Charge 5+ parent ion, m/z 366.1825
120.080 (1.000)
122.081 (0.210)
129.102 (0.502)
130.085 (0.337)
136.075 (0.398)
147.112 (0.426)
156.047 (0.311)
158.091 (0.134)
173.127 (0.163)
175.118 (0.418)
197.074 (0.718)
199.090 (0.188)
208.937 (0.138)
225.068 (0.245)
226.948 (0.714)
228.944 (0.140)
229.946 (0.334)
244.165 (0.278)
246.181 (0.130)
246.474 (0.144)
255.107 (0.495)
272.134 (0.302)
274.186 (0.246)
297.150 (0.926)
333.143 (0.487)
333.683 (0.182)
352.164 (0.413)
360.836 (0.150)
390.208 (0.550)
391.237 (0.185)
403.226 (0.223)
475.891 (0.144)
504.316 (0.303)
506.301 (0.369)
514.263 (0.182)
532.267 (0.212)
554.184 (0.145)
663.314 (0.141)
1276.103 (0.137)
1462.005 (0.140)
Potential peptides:
  DRLEEVREHMEEVR (confidence 99%)
Mods: none; Monoisotopic mass: 1825.8741 Da; Precursor mass error: +1.1 ppm; Intensity explained: 18%; Bond coverage: 7 of 13; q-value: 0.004; Protein match: Apolipoprotein E (Apoe, P08226); Position in protein: 237-250; Species: Mus musculus; Neutral mass: 1825.876 Da; Residues the ladder does not order: D1-R2, L3-E4, E5-H9
Identified fragments: 158.091 y1-NH3, 175.118 y1, 255.107 b2-NH3, 272.134 b2, 274.186 y2, 403.226 y3, 514.263 b4, 532.267 y4, 663.314 y5

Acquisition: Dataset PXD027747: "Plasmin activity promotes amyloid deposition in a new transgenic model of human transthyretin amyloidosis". The material is from Mus musculus. The proteins had been digested by trypsin. The peptide ions were fragmented by HCD; the mass spectrometer was Q Exactive.